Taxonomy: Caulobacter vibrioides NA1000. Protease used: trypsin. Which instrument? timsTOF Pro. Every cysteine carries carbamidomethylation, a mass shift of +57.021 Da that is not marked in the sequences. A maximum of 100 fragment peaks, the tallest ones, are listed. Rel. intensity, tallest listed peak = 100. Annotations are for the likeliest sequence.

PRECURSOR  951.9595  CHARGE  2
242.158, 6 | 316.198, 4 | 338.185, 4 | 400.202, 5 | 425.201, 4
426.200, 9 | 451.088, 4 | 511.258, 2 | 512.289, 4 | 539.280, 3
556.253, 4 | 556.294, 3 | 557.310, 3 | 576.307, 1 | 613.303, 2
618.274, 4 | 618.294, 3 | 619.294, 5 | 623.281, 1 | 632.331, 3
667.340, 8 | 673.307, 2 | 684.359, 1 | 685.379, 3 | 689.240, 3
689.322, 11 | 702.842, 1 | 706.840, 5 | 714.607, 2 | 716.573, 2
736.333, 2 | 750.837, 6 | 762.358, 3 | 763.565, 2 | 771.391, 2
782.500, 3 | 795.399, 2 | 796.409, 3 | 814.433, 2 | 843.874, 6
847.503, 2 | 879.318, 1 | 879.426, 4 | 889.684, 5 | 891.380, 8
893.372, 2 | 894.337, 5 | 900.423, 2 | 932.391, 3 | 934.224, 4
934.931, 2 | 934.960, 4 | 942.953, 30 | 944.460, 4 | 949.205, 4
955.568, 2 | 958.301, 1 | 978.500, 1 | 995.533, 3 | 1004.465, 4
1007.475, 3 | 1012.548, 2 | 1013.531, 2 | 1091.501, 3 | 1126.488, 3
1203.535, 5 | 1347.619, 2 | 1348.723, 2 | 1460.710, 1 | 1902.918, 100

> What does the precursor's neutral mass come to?
Result 1901.904 Da; calc: (m/z − 1.00728) × 2.

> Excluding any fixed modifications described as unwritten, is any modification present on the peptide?
None to report.

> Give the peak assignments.
618.29 = y5, 689.32 = y6, 891.38 = y8, 1004.47 = y9, 1091.50 = y10, 1347.62 = y12, 1460.71 = y13, 684.36 = b6, 1012.55 = b9, 879.43 = y16-NH3^2, 426.20 = b4-NH3, 539.28 = b5-NH3, 667.34 = b6-NH3, 795.40 = b7-NH3, 995.53 = b9-NH3, 942.95 = p-H2O^2, 1902.92 = p

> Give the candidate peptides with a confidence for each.
QISNLQQSISDAEQRGE
Certainty: 99%

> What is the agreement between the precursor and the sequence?
Theoretical m/z 951.9612; mass error -1.8 ppm.

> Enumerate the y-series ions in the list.
y5, y6, y8, y9, y10, y12 and y13.

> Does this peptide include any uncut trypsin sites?
The sequence shows 1: after R15.